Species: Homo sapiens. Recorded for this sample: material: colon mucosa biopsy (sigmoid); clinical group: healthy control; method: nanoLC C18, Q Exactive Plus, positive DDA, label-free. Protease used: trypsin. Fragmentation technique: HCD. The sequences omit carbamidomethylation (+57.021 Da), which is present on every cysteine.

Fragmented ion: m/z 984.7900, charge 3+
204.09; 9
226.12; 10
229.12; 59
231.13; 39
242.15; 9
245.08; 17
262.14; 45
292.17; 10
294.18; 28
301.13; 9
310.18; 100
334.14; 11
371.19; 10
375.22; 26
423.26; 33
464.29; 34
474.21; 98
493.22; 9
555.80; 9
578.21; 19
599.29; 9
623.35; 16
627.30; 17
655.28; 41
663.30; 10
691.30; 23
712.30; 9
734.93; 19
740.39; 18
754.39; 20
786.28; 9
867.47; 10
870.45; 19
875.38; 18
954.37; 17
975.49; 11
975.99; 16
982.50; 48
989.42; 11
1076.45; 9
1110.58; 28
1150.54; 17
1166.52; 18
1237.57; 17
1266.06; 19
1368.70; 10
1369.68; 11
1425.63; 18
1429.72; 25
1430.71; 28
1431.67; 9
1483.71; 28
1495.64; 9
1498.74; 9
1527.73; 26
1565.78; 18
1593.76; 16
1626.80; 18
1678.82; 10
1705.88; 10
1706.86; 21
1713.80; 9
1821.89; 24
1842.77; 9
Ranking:
1. (pyro)-QDKHYGYNSYSVSNSEKDIMAEIYK [0.99]
Mods: cyclisation to pyroglutamate on the N-terminus; Molecular formula: C130H190N32O45S; Precursor mass error: +6.7 ppm; Bonds covered: 14 of 24; Species: Homo sapiens; Order not fixed by the main ion series: Q1-Y5, Y10-S11, S13-E16, A21-E22, Y24-K25
Ion assignments:
310.18  y2
423.26  y3
623.35  y5
754.39  y6
867.47  y7
982.50  y8
1110.58  y9
555.80  y9^2+
1527.73  y13
1626.80  y14
655.28  b5
712.30  b6
875.38  b7
989.42  b8
1076.45  b9
1425.63  b12
1842.77  b16
292.17  y2-18
474.21  b4-18
1495.64  b13-17